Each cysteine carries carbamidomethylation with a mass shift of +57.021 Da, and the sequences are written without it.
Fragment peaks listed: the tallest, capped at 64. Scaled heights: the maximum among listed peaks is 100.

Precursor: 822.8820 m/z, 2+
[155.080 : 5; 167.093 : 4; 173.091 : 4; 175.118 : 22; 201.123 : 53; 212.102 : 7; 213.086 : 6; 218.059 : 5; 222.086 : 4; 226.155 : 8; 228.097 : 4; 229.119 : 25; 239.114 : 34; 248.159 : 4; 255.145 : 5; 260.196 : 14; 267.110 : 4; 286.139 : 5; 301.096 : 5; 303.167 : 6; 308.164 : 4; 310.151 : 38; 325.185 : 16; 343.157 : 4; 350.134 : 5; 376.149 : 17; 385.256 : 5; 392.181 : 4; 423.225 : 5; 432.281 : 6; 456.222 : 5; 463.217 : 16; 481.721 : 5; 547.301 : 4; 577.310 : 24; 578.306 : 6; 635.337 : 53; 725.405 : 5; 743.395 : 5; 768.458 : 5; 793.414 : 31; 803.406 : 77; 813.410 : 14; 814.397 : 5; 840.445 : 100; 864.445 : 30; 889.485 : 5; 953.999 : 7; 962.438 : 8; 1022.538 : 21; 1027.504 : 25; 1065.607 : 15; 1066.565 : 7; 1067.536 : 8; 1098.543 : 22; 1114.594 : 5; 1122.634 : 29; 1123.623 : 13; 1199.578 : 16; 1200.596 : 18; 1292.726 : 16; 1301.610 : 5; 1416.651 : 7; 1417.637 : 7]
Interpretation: DIGCTAYAGTPDYLK 0.99
Modifications: only the fixed ones
Intensity explained: 32%
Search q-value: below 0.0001
From protein: Phenylacetate-CoA ligase, putative (SPO3289, Q5LNC3)
Protein positions: 167-181
Order taken from the database: D1-I2, G9-T10, P11-Y13, L14-K15
Peaks accounted for: 635.34 -> y5 | 201.12 -> a2 | 793.41 -> y7 | 864.45 -> y8 | 229.12 -> b2 | 1027.50 -> y9 | 1098.54 -> y10 | 376.15 -> PDY internal | 1199.58 -> y11 | 260.20 -> y2 | 1416.65 -> y13 | 286.14 -> b3 | 392.18 -> DYL internal
Probable co-eluting peptide: THALHEASDVLGLGPKPTQELPR (3+), giving 175.12 -> y1 | 239.11 -> b2 | 310.15 -> b3 | 385.26 -> y3 | 1065.61 -> y9 | 1292.73 -> y12

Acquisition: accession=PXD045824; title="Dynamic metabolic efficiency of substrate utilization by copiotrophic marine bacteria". Organisms in this study: Alteromonas macleodii and Ruegeria pomeroyi DSS-3. Sample conditions: strain: DSS-3; material: cells; medium: acetate. The peptides result from digestion with trypsin. Source instrument: Orbitrap Fusion.